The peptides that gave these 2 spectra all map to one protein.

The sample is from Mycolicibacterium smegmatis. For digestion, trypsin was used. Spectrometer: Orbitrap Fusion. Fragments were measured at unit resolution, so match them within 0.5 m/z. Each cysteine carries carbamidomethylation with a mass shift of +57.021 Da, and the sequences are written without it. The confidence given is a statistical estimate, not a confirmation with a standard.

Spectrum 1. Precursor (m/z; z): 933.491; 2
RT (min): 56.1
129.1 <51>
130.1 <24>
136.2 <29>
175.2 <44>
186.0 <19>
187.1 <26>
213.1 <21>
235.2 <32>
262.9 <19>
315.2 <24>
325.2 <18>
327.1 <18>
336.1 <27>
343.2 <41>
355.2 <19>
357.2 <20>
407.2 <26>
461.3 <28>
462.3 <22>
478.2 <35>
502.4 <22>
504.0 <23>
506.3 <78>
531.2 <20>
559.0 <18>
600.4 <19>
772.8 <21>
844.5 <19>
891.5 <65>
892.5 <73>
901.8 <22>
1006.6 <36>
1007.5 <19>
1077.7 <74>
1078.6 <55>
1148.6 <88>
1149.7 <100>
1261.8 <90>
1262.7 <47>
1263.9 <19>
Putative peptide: VYGDAVIAADGAYSPIKR
Match confidence: secure, 99%
Peak labels: y1 at 175.2 | y5 at 600.4 | y8 at 891.5 | y9 at 1006.6 | y9++ at 504.0 | y10 at 1077.7 | y11 at 1148.6 | y12 at 1261.8 | b5 at 506.3 | a2 at 235.2 | a4 at 407.2 | a5 at 478.2 | immonium Y at 136.2 | y9 iso1 at 1007.5 | y10 iso1 at 1078.6 | y12 iso1 at 1262.7

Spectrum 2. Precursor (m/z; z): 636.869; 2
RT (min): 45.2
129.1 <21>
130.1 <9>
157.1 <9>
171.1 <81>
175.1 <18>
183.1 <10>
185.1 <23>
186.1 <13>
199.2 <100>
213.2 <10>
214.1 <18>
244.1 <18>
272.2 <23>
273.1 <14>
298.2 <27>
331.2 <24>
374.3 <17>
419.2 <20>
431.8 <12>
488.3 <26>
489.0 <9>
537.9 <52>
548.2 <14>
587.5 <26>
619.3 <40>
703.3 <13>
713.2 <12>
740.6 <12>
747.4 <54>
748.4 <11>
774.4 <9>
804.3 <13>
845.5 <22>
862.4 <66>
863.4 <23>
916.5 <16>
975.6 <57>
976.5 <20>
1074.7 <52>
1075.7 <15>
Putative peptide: VVVLDKAEFPR
Match confidence: secure, 99%
Peak labels: y1 at 175.1 | y2 at 272.2 | y3 at 419.2 | y4 at 548.2 | y5 at 619.3 | y6 at 747.4 | y6++ at 374.3 | y7 at 862.4 | y7++ at 431.8 | y8 at 975.6 | y8++ at 488.3 | y9 at 1074.7 | y9++ at 537.9 | y10++ at 587.5 | b2 at 199.2 | b3 at 298.2 | y1-H2O at 157.1 | y7-NH3 at 845.5 | a2 at 171.1 | y6 iso1 at 748.4 | y7 iso1 at 863.4 | y8 iso1 at 976.5 | y9 iso1 at 1075.7

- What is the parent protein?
  Geranylgeranyl reductase (MSMEI_0998, I7G7T9).

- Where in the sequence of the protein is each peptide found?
  VVVLDKAEFPR (30-40), VYGDAVIAADGAYSPIKR (147-164).

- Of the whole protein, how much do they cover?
  29/395 residues (7%).